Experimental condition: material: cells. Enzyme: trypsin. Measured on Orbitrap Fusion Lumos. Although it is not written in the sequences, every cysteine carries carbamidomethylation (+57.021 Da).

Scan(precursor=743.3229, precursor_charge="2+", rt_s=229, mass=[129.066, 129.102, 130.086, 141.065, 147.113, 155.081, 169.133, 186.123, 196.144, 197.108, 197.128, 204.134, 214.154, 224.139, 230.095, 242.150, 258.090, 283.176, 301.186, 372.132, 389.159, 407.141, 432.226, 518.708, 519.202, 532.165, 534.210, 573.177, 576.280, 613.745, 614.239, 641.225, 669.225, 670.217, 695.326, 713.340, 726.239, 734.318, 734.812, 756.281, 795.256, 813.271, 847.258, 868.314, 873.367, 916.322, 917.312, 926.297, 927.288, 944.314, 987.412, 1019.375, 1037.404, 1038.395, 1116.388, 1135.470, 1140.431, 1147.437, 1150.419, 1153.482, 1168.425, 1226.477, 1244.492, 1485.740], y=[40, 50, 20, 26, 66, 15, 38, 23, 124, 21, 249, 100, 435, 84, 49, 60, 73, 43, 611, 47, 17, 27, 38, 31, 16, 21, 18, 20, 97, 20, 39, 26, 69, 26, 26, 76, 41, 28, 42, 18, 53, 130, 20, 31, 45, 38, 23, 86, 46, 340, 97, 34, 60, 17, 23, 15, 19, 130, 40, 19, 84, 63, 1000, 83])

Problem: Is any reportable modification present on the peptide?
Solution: Negative.

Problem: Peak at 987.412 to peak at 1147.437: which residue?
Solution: The residue matching the gap of 160.025 is cysteine (C) with carbamidomethylation, residue mass 160.031.

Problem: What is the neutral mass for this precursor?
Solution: In daltons, 1484.631, from (m/z − 1.00728) × 2.

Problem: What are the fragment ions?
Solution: y1 +K 147.11 | y2 +G 204.13 | y3 +P 301.19 | y4 +M 432.23 | y6 +GS 576.28 | y7 +H 713.34 | y8 +C 873.37 | y9 +N 987.41 | y10 +C 1147.44 | y11 +P 1244.49 | b2 +QL 242.15 | y1-H2O 129.10 | y1-NH3 130.09 | y2-H2O 186.12 | y3-H2O 283.18 | y7-H2O 695.33 | y11-H2O 1226.48 | y11-H2O²⁺ 613.75 | y11-NH3²⁺ 614.24 | b2-H2O 224.14 | b6-NH3 756.28 | b9-H2O²⁺ 518.71 | b9-NH3²⁺ 519.20 | b10-NH3 1168.43 | a2 214.15 | precursor-H2O²⁺ 734.32 | precursor-NH3²⁺ 734.81 | int(PG) 155.08 | int(PC-CO) 230.10 | int(PC) 258.09 | int(PCN) 372.13 | int(PCNC) 532.17 | int(PCNCH) 669.23 | int(PCNCHG) 726.24

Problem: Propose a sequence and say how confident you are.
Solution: {"QLPCNCHGSMPGK": 0.99}

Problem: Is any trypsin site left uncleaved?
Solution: Count: 0.